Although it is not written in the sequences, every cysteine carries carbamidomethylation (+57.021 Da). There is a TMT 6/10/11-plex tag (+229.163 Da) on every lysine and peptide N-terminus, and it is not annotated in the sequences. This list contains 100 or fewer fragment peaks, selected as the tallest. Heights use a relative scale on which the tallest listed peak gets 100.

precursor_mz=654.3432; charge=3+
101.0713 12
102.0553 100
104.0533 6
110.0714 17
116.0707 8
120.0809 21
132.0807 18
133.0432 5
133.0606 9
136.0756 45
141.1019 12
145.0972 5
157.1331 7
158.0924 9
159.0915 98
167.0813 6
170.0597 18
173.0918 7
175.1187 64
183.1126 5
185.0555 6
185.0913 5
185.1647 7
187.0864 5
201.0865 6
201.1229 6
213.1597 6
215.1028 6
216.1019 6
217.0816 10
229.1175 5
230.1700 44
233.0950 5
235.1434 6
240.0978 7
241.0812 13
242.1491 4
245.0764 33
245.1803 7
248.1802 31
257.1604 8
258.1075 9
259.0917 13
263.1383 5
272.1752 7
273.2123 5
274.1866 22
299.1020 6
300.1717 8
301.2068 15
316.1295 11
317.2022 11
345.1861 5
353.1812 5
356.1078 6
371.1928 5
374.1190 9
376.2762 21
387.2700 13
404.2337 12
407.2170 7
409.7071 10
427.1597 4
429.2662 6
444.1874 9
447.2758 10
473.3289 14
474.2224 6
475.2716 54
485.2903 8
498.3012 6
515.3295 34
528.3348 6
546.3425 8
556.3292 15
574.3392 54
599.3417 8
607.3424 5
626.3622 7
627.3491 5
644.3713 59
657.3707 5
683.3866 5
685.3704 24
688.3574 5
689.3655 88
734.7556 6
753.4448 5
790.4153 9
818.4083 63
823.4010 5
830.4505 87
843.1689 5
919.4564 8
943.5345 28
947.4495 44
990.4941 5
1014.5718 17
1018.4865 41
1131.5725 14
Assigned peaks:
- y1, 175.12
- y2, 274.19
- y3, 387.27
- y4, 515.33
- y5, 644.37
- y6, 830.45
- y7, 943.53
- y8, 1014.57
- b1, 317.20
- b2, 404.23
- b3, 475.27
- b4, 574.34
- b5, 689.37
- b6, 818.41
- b7, 947.45
- b8, 1018.49
- b9, 1131.57
- y1-NH3, 158.09
- y2-NH3, 257.16
- y4-NH3, 498.30
- y5-H2O, 626.36
- y5-NH3, 627.35
- y6-NH3^2, 407.22
- b4-H2O, 556.33
- a3, 447.28
- a4, 546.34
- a6, 790.42
- a7, 919.46
- a8, 990.49
- internal EA-CO, 173.09
- internal LV-CO, 185.16
- internal EA, 201.09
- internal LV, 213.16
- internal VD, 215.10
- internal DE-CO, 217.08
- internal EQ-H2O, 240.10
- internal EE-H2O, 241.08
- internal QL, 242.15
- internal DE, 245.08
- internal EQ, 258.11
- internal EE, 259.09
- internal LW-CO, 272.18
- internal LW, 300.17
- internal WE, 316.13
- internal EQL-H2O, 353.18
- internal DEE-H2O, 356.11
- internal EQL, 371.19
- internal DEE, 374.12
- internal WEQ, 444.19
- immonium Q, 101.07
- immonium E, 102.06
- immonium W, 159.09
- cleaved tag, 230.17
Possible identities:
* SSAVDEEALWEQLVR: very strong, 99%
PTMs: only the fixed ones; Molecular formula: C83[13C]4H138N21[15N]O29; Monoisotopic mass: 1960.0105 Da; Mass error: -1.4 ppm; Explained intensity: 74%; Backbone bonds with an ion: 14 of 14; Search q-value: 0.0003; Precursor neutral mass: 1960.008 Da

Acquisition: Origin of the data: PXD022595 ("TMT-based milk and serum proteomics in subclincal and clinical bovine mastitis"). Sample from Bos taurus. Sample conditions: material: serum. Proteins were subjected to digestion with trypsin. Acquired on Q Exactive.